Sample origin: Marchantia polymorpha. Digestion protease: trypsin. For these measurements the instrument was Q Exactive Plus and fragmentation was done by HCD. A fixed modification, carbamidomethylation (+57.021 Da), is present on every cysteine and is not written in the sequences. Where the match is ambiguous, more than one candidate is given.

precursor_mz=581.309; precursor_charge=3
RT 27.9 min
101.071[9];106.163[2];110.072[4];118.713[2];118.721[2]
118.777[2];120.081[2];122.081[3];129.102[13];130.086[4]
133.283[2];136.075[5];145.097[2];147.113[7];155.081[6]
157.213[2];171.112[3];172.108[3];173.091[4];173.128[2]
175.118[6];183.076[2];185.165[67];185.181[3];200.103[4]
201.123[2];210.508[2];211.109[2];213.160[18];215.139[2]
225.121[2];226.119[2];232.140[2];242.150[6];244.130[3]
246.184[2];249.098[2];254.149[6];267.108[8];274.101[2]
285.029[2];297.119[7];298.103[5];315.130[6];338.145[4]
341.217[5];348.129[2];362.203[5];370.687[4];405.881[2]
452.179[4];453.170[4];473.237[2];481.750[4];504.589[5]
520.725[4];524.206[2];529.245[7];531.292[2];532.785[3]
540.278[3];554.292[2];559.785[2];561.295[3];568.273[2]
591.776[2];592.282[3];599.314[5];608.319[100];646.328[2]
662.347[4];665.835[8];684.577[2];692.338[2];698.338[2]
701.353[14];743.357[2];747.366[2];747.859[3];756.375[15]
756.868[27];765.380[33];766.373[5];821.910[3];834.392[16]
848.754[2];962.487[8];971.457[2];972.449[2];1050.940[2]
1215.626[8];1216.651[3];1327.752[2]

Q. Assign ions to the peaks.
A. 608.319 (y13++); 185.165 (a2+); 765.380 (y16++); 756.868 (y16-NH3++); 213.160 (b2+); 834.392 (y9+); 756.375 (y16-H2O++); 701.353 (y15++); 129.102 (y1-H2O+); 101.071 (immonium Q); 665.835 (y14++); 962.487 (y10+); 1215.626 (y13+); 147.113 (y1+); 315.130 (int(QAD)); 155.081 (int(PG)); 254.149 (int(PGV)); 242.150 (int(IQ)); 599.314 (y13-H2O++); 341.217 (b3+); 362.203 (y4+); 200.103 (int(QA)); 662.347 (y7+); 173.091 (y4-NH3++); 481.750 (y10++); 130.086 (y1-NH3+); 821.910 (y17++); 561.295 (y6+); 172.108 (int(QA-CO)); 274.101 (int(GDT)); 554.292 (int(PGVKGD)); 559.785 (y12++); 692.338 (y15-H2O++); 473.237 (y5-NH3+)

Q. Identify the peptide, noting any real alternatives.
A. VIQADPGVKGDTAQGGTK, firm, 99%

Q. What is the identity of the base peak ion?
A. mz=608.319; ion=y13++; description=the last 13 residues (PGVKGDTAQGGTK), charge 2+